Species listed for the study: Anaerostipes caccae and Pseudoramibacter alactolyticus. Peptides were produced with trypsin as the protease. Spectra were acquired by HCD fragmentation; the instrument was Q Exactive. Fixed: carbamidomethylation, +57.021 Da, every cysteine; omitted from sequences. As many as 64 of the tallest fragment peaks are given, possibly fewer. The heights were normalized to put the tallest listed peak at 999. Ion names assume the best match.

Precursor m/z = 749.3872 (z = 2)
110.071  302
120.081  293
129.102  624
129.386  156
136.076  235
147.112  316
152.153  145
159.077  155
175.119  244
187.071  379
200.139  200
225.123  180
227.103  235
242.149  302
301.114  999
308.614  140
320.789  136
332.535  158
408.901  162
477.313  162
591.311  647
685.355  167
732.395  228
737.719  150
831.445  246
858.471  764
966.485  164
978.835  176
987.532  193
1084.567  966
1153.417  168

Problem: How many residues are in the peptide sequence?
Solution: Number of residues: 14.

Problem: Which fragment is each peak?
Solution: 147.112 is y1 +K | 591.311 is y5 | 858.471 is y8 +PGL | 1084.567 is y10 +PE | 187.071 is b2 +GE | 301.114 is b3 +N | 129.102 is y1-H2O | 159.077 is a2 | 227.103 is internal PE | 120.081 is Imm-F

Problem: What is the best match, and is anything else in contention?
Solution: GENIPEPGLPEAFK
Est. probability: 99%

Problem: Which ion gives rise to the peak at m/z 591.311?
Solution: m/z 591.311: y5, the last 5 residues (PEAFK), charge 1+.

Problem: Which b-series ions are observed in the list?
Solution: b2 and b3.